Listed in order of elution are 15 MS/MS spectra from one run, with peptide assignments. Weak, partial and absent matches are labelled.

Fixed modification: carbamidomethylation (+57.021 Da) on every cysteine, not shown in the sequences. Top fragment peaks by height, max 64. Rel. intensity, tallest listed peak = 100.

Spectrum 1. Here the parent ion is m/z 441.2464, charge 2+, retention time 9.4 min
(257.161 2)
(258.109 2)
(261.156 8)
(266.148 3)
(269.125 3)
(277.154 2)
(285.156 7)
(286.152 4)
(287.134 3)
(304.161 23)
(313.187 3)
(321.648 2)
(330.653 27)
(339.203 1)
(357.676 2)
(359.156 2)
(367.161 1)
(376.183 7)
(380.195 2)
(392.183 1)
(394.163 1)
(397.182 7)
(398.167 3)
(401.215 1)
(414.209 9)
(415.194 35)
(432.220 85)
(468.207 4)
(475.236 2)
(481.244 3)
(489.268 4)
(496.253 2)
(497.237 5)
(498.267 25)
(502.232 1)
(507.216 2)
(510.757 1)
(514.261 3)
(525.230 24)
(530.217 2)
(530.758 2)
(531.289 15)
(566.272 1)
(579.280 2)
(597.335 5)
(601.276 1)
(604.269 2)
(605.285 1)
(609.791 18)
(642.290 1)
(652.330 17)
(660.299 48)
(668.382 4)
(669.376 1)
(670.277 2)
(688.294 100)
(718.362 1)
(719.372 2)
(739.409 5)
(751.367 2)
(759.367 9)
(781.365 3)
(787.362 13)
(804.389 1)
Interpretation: AAAAVPPER
Conf.: 90%
Close rivals: -
Fragment ions: 304.16 = y2; 401.22 = y3; 498.27 = y4; 597.34 = y5; 739.41 = y7; 285.16 = b4; 286.15 = y2-H2O; 287.13 = y2-NH3; 481.24 = y4-NH3; 257.16 = a4

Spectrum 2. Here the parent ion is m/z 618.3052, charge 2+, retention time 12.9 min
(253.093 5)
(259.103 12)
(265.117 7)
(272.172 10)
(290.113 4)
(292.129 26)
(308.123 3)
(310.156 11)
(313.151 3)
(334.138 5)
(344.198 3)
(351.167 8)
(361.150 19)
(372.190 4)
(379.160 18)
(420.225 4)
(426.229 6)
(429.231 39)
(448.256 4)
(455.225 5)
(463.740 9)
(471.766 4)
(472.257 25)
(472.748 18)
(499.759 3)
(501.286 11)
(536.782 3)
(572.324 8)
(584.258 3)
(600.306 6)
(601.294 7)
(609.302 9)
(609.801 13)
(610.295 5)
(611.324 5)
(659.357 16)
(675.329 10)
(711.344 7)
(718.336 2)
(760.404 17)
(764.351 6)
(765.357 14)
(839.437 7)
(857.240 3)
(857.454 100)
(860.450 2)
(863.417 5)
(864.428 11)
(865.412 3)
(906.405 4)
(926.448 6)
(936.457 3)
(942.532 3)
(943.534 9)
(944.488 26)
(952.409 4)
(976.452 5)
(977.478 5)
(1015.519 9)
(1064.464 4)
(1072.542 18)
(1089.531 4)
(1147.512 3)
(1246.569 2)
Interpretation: YGASPTSAK(+226.08)K
Conf.: 75%
Close rivals: YGASPTSAKK(+226.08) (confidence 15%)
The fragments leave the site open.
Fragment ions (best match): 501.29 = y2; 572.32 = y3; 659.36 = y4; 760.40 = y5; 857.45 = y6; 429.23 = y6^2; 944.49 = y7; 472.75 = y7^2; 1015.52 = y8; 1072.54 = y9; 536.78 = y9^2; 292.13 = b3; 379.16 = b4; 372.19 = y5-NH3^2; 839.44 = y6-H2O; 420.23 = y6-H2O^2; 463.74 = y7-H2O^2; 499.76 = y8-NH3^2; 361.15 = b4-H2O; 351.17 = a4; 609.30 = precursor-H2O^2; 609.80 = precursor-NH3^2; 313.15 = GASP internal

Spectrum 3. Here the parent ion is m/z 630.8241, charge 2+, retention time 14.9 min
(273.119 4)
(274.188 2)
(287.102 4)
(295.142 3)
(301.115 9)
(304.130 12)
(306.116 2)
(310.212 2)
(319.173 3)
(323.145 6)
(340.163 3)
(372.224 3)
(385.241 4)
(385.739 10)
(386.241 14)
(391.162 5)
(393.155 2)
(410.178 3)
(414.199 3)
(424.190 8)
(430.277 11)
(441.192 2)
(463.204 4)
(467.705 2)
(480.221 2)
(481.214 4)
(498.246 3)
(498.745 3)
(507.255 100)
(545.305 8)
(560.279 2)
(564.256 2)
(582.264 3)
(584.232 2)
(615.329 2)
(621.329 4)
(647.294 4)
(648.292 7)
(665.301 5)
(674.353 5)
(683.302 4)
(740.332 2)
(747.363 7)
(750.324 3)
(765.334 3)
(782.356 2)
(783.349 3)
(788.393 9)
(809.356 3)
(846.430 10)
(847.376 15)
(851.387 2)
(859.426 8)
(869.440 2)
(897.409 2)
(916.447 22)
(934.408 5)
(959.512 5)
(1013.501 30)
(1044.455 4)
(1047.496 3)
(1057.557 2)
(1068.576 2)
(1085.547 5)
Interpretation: FVPGANEDGVVR isolated at M+1
Conf.: 99%
Close rivals: -
Fragment ions: 274.19 = y2; 430.28 = y4; 545.31 = y5; 674.35 = y6; 788.39 = y7; 859.43 = y8; 916.45 = y9; 1013.50 = y10; 507.26 = y10^2; 498.25 = y10-H2O^2; 498.75 = y10-NH3^2; 340.16 = PGAN internal; 584.23 = PGANED internal

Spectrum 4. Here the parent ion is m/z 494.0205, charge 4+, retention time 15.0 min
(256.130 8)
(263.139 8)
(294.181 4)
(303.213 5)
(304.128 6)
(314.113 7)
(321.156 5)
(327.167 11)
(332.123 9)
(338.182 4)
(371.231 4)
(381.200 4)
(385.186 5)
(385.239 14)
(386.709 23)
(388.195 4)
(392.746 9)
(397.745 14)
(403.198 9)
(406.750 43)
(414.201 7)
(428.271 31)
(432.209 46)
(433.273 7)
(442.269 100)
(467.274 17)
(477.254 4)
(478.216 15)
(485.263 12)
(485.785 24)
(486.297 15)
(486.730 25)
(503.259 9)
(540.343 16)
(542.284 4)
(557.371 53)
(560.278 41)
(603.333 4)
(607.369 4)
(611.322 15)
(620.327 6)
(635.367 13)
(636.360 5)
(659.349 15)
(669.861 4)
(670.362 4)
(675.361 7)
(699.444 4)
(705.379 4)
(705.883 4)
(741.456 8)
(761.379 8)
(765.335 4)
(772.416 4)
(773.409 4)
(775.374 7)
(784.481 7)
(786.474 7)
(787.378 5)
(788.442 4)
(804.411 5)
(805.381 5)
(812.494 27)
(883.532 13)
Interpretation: ARPAAPAVS(-18.01)SGAADERVPLR
Conf.: 15%
Close rivals: ARPAAPAVSS(-18.01)GAADERVPLR (confidence 15%); ARPAAPAVSSGAAD(-18.01)ERVPLR (confidence 10%)
The fragments leave the site open.
Fragment ions (best match): 385.24 = y6^2; 620.33 = y12^2; 669.86 = y13^2; 705.38 = y14^2; 467.27 = b5; 635.37 = b7; 611.32 = y12-H2O^2; 607.37 = a7; 670.36 = y13^2 13C; 705.88 = y14^2 13C

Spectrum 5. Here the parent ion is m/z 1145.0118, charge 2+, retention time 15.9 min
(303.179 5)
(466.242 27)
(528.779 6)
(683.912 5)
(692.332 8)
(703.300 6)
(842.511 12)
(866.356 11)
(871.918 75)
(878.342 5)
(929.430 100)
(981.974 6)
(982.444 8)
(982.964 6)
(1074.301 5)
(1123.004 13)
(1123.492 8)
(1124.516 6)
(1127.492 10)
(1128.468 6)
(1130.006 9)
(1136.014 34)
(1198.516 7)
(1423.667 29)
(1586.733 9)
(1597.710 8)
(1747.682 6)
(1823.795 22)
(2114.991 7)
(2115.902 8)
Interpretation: STQDDRYPQGSFGASPEYGAR
Conf.: 90%
Close rivals: -
Fragment ions: 303.18 = y3; 466.24 = y4; 692.33 = y6; 1423.67 = y14; 1586.73 = y15; 871.92 = y16^2; 929.43 = y17^2; 703.30 = b6; 866.36 = b7; 1597.71 = b15; 1823.80 = b17; 1124.52 = y11-NH3; 1136.01 = precursor-H2O^2

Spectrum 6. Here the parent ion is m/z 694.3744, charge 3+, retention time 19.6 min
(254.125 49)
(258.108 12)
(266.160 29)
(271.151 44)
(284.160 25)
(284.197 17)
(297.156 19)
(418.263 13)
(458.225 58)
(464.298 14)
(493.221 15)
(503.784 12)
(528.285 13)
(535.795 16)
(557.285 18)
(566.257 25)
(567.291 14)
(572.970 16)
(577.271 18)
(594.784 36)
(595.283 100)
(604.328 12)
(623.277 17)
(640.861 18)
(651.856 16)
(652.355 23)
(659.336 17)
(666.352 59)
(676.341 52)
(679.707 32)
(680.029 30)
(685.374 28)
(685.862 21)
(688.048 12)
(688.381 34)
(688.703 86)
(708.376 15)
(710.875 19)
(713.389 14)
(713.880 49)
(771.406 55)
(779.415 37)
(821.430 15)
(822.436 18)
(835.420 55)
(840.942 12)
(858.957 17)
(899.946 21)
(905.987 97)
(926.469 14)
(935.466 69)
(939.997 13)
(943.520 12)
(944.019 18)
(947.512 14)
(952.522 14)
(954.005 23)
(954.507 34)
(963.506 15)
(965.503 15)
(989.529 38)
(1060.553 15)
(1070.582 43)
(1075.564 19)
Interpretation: NRPATPAAPAQPAGPRPNAAR
Conf.: 90%
Close rivals: -
Fragment ions: 528.29 = y5; 503.78 = y10^2; 651.86 = y13^2; 905.99 = y19^2; 604.33 = y19^3; 271.15 = b2; 708.38 = b7; 779.42 = b8; 947.51 = b10; 1075.56 = b11; 954.01 = b20^2; 821.43 = y8-NH3; 989.53 = y10-NH3; 254.13 = b2-NH3; 688.38 = precursor-H2O^3; 688.70 = precursor-NH3^3; 297.16 = PAQ internal; 652.36 = y13^2 13C; 954.51 = b20^2 13C

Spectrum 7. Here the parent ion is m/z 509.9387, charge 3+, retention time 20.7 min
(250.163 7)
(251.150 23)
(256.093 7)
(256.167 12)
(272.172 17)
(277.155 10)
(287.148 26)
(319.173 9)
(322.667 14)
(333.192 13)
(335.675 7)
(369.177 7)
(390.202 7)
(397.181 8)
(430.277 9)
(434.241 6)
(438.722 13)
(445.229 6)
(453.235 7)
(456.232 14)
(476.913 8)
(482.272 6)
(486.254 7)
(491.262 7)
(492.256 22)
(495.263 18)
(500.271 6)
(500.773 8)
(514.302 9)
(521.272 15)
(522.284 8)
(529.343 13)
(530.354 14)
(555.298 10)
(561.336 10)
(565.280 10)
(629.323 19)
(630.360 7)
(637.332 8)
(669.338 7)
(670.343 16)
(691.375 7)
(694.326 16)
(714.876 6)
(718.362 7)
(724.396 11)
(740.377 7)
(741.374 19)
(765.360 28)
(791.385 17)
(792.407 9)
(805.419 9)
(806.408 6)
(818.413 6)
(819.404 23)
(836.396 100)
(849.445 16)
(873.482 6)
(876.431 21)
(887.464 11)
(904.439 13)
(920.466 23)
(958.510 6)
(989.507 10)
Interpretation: VAS(-18.01)EGIIGTYVHSGR
Conf.: 60%
Close rivals: VASE(-18.01)GIIGTYVHSGR (confidence 25%)
The fragments leave the site open.
Fragment ions (best match): 319.17 = y3; 456.23 = y4; 555.30 = y5; 718.36 = y6; 819.40 = y7; 876.43 = y8; 438.72 = y8^2; 989.51 = y9; 495.26 = y9^2; 453.24 = y13^3; 714.88 = y14^2; 476.91 = y14^3; 369.18 = b4; 486.25 = y9-H2O^2; 670.34 = y13-H2O^2; 521.27 = b6-H2O; 691.38 = b8-H2O; 256.09 = S(-18.01)EG internal

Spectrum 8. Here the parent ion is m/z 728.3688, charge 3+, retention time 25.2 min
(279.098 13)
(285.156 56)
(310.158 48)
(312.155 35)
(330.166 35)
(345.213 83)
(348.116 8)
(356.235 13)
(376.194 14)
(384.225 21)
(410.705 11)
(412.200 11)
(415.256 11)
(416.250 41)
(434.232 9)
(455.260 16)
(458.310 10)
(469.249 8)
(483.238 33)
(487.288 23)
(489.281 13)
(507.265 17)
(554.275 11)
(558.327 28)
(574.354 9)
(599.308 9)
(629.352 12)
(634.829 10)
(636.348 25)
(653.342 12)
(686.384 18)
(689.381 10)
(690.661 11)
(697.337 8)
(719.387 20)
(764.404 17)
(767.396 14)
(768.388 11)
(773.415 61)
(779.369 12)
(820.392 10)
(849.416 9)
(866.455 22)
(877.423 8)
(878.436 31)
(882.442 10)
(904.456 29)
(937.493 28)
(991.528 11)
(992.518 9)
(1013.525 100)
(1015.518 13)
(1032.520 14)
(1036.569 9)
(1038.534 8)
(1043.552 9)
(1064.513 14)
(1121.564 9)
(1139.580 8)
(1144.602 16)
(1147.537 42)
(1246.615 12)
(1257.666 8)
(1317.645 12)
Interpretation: AVNVAGK(+226.08)AVDQMSQAAAPTK
Conf.: 90%
Close rivals: -
Fragment ions: 345.21 = y3; 416.25 = y4; 487.29 = y5; 558.33 = y6; 686.38 = y7; 773.42 = y8; 904.46 = y9; 1032.52 = y10; 1147.54 = y11; 1246.62 = y12; 1317.65 = y13; 285.16 = b3; 384.23 = b4; 455.26 = b5; 866.46 = b7; 937.49 = b8; 469.25 = b8^2; 1036.57 = b9; 697.34 = b12-NH3^2; 412.20 = GK(+226.08) internal; 483.24 = AGK(+226.08) internal; 554.28 = AGK(+226.08)A internal

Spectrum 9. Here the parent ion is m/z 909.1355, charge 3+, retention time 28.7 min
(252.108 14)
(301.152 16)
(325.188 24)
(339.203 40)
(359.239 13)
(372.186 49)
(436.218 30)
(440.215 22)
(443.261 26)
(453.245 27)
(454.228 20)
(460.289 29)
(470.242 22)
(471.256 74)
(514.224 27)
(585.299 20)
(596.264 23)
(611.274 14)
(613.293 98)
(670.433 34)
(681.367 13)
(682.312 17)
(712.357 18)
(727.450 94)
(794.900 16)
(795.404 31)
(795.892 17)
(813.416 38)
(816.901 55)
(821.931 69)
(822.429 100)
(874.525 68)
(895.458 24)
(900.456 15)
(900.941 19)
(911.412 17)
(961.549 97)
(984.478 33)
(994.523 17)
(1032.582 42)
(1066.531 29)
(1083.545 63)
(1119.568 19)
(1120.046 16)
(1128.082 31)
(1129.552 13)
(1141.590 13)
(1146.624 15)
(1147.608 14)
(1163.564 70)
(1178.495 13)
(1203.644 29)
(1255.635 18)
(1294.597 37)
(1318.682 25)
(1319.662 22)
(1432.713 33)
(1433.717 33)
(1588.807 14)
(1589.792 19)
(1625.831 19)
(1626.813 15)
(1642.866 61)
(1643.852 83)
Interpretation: ATAQVPSSAGNVPINN(+0.98)GNASFGPITLAR
Conf.: 95%
Close rivals: -
Fragment ions: 359.24 = y3; 460.29 = y4; 670.43 = y6; 727.45 = y7; 874.53 = y8; 961.55 = y9; 1032.58 = y10; 1146.62 = y11; 1203.64 = y12; 1318.68 = y13; 1432.71 = y14; 1642.87 = y16; 821.93 = y16^2; 1128.08 = y23^2; 372.19 = b4; 471.26 = b5; 813.42 = b9; 984.48 = b11; 1083.55 = b12; 443.26 = y4-NH3; 1625.83 = y16-NH3; 1119.57 = y23-NH3^2; 453.25 = b5-H2O; 454.23 = b5-NH3; 795.40 = b9-H2O; 1066.53 = b12-NH3; 1163.56 = b13-NH3; 301.15 = TAQ internal; 325.19 = QVP internal; 440.22 = PINN(+0.98) internal; 514.22 = PSSAGN internal; 822.43 = y16^2 13C; 1433.72 = y14 13C

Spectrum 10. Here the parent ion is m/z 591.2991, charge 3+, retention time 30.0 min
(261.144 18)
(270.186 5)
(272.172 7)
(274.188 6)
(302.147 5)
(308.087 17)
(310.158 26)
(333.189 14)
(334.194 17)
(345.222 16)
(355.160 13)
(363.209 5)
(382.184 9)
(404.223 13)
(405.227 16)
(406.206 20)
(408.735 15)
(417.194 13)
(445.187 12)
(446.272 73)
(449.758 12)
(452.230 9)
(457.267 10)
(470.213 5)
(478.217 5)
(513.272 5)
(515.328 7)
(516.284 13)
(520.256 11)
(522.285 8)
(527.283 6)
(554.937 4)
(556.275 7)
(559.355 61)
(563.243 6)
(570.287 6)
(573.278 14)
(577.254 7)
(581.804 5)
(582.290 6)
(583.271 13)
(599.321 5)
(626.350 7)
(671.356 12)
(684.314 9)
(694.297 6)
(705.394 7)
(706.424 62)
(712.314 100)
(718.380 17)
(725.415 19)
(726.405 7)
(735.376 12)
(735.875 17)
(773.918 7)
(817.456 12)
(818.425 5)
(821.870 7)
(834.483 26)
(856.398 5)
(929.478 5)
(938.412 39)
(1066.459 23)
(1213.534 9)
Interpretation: K(+226.08)PMEPEQFITAVR
Conf.: 80%
Close rivals: -
Fragment ions: 274.19 = y2; 345.22 = y3; 446.27 = y4; 559.36 = y5; 706.42 = y6; 834.48 = y7; 452.23 = b2; 583.27 = b3; 712.31 = b4; 938.41 = b6; 1066.46 = b7; 1213.53 = b8; 817.46 = y7-NH3; 408.74 = y7-H2O^2; 522.29 = y9-NH3^2; 694.30 = b4-H2O; 355.16 = PEQ internal

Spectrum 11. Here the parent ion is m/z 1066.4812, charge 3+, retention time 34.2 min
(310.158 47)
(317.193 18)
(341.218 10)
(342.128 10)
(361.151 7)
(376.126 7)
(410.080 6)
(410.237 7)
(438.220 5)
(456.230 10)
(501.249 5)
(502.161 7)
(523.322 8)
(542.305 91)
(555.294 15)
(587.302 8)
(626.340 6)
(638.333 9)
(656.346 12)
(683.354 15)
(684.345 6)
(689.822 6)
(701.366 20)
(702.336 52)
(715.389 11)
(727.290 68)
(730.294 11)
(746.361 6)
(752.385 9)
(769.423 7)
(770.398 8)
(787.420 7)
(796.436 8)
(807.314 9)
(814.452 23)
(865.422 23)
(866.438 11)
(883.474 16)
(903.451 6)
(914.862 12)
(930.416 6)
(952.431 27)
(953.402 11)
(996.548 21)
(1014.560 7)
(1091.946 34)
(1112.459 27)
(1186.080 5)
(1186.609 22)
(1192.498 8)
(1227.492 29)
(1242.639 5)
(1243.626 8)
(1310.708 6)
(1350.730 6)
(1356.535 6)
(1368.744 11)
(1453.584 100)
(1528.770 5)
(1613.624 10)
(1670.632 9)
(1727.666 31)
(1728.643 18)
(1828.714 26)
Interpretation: VQLCSLLSIK(+226.08)TGGCPEDCSYCPQAAR isolated at M+1
Conf.: 90%
Close rivals: -
Fragment ions: 317.19 = y3; 542.31 = y5; 702.34 = y6; 952.43 = y8; 1112.46 = y9; 1227.49 = y10; 1356.54 = y11; 1453.58 = y12; 727.29 = y12^2; 1613.62 = y13; 807.31 = y13^2; 1670.63 = y14; 1727.67 = y15; 1828.71 = y16; 914.86 = y16^2; 1091.95 = y17^2; 341.22 = b3; 501.25 = b4; 701.37 = b6; 814.45 = b7; 1014.56 = b9; 1368.74 = b10; 683.35 = b6-H2O; 684.35 = b6-NH3; 796.44 = b7-H2O; 883.47 = b8-H2O; 996.55 = b9-H2O; 1350.73 = b10-H2O; 342.13 = PED internal; 376.13 = TGGC internal; 438.22 = K(+226.08)T-H2O internal; 456.23 = K(+226.08)T internal; 502.16 = CPED internal; 555.29 = SIK(+226.08) internal; 656.35 = SIK(+226.08)T internal

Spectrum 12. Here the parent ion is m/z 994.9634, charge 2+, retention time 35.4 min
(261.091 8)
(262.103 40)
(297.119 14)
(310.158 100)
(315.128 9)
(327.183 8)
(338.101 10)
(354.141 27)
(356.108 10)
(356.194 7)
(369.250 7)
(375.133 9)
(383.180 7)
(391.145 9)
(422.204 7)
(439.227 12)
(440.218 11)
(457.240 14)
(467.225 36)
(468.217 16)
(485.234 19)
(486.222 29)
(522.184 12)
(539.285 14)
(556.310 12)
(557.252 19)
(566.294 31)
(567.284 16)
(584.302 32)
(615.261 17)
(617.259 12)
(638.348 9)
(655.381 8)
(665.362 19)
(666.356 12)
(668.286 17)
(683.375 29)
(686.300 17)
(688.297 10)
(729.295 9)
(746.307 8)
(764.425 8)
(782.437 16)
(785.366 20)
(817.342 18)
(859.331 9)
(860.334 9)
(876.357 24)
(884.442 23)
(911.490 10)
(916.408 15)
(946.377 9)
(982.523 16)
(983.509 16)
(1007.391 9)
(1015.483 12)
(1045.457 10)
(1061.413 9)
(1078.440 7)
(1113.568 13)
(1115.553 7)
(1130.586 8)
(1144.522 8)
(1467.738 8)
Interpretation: EGQGLVVVEAMK(+226.08)MENE
Conf.: 90%
Close rivals: -
Fragment ions: 262.10 = y2; 391.15 = y3; 522.18 = y4; 876.36 = y5; 1007.39 = y6; 1078.44 = y7; 315.13 = b3; 485.23 = b5; 584.30 = b6; 683.38 = b7; 782.44 = b8; 911.49 = b9; 982.52 = b10; 1113.57 = b11; 1467.74 = b12; 859.33 = y5-NH3; 1061.41 = y7-NH3; 297.12 = b3-H2O; 354.14 = b4-H2O; 467.23 = b5-H2O; 468.22 = b5-NH3; 566.29 = b6-H2O; 567.28 = b6-NH3; 665.36 = b7-H2O; 666.36 = b7-NH3; 764.43 = b8-H2O; 457.24 = a5; 556.31 = a6; 655.38 = a7; 261.09 = ME internal; 356.19 = GQGL internal; 369.25 = GLVV internal; 375.13 = MEN internal; 486.22 = MK(+226.08) internal; 557.25 = AMK(+226.08) internal; 615.26 = K(+226.08)ME internal; 617.26 = MK(+226.08)M internal; 686.30 = EAMK(+226.08) internal; 688.30 = AMK(+226.08)M internal; 746.31 = MK(+226.08)ME internal; 860.33 = y5-NH3 13C

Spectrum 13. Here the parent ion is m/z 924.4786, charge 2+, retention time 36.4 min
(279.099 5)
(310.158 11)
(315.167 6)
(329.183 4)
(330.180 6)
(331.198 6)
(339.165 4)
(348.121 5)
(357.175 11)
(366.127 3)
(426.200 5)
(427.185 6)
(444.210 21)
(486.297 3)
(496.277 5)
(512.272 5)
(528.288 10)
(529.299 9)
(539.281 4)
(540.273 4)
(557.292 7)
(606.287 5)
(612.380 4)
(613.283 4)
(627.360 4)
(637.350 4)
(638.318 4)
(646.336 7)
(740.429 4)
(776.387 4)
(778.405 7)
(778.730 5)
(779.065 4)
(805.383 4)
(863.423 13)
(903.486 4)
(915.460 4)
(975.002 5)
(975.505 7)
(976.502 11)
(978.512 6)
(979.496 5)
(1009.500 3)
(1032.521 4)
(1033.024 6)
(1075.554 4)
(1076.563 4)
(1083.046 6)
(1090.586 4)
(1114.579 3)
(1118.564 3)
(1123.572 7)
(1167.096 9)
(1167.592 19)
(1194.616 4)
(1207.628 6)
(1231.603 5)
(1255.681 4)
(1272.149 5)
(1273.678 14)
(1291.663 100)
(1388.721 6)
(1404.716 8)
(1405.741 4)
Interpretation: SLNELPAFLSGLSGAESR
Conf.: 99%
Close rivals: -
Fragment ions: 606.29 = y6; 776.39 = y8; 863.42 = y9; 976.50 = y10; 1123.57 = y11; 1194.62 = y12; 1291.66 = y13; 646.34 = y13^2; 315.17 = b3; 444.21 = b4; 557.29 = b5; 426.20 = b4-H2O; 427.19 = b4-NH3; 539.28 = b5-H2O; 540.27 = b5-NH3; 529.30 = a5; 915.46 = precursor-H2O^2; 329.18 = LSGA internal; 339.17 = LNE-H2O internal; 357.18 = LNE internal

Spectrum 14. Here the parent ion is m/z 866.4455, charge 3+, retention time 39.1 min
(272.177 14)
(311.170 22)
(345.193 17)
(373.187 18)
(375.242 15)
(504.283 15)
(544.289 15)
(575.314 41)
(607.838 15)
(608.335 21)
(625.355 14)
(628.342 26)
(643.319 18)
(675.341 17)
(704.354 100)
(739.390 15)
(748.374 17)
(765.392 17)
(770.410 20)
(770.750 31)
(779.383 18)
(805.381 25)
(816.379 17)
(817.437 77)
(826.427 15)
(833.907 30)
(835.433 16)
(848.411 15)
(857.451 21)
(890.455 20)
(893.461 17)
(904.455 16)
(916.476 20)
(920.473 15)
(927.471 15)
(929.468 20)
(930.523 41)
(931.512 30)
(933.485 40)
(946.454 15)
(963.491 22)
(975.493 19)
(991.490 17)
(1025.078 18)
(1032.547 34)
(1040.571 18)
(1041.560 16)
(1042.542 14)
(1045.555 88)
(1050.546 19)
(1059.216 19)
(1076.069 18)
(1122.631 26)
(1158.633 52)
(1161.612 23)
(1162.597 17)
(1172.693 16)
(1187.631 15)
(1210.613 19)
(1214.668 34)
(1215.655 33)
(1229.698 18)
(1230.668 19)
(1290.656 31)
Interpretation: MKEGAYVLASESTALDLIEAETVR isolated at M+1
Conf.: 99%
Close rivals: -
Fragment ions: 375.24 = y3; 504.28 = y4; 575.31 = y5; 704.35 = y6; 817.44 = y7; 930.52 = y8; 1045.56 = y9; 1158.63 = y10; 1229.70 = y11; 1076.07 = y20^2; 779.38 = b7; 963.49 = b9; 1050.55 = b10; 833.91 = b16^2; 890.46 = b17^2; 765.39 = y14-NH3^2; 946.45 = b9-NH3

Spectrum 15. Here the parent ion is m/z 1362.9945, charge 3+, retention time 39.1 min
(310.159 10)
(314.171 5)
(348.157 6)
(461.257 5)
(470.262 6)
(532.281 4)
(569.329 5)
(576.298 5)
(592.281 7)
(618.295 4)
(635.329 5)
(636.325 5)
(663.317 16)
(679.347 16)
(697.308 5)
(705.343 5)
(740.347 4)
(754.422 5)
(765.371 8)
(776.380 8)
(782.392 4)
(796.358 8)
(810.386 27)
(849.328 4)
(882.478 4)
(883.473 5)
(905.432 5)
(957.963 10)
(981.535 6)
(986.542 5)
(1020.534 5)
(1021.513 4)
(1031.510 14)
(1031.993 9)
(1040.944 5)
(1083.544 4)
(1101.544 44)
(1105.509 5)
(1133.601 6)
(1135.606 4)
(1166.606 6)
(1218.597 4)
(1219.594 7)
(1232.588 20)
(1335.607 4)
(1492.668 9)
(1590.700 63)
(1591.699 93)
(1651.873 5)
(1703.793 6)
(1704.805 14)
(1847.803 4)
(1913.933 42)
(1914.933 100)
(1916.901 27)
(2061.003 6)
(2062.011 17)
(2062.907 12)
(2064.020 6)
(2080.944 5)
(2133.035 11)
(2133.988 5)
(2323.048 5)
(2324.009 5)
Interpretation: IEVQVGQQVNAGDTLVILESM(+15.99)K(+226.08)MEMPVEAEDGGTVK
Conf.: 35%
Close rivals: -
Fragment ions: 576.30 = y6; 705.34 = y7; 776.38 = y8; 905.43 = y9; 1101.54 = y11; 1232.59 = y12; 1492.67 = y14; 2080.94 = y17; 1040.94 = y17^2; 2323.05 = y19; 470.26 = b4; 569.33 = b5; 754.42 = b7; 882.48 = b8; 981.54 = b9; 1166.61 = b11; 1651.87 = b16; 1083.54 = y11-H2O; 2062.91 = y17-H2O; 1913.93 = y34-H2O^2

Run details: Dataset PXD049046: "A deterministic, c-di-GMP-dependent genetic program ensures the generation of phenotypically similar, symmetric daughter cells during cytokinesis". In terms of species, the sample is from Myxococcus xanthus. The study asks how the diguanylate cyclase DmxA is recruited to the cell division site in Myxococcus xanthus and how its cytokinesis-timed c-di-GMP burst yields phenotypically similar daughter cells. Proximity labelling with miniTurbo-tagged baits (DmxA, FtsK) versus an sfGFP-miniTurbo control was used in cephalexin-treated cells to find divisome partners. Conditions of this sample: material: cells; treatment: biotin 100 µM and cephalexin 35 µg/ml; time: 4 h; medium: 1% CTT liquid medium; extract: streptavidin enrichment of biotinylated proteins, on-bead tryptic digest. The protease used was trypsin. The spectra come from Orbitrap Exploris 480, and fragmentation was by HCD.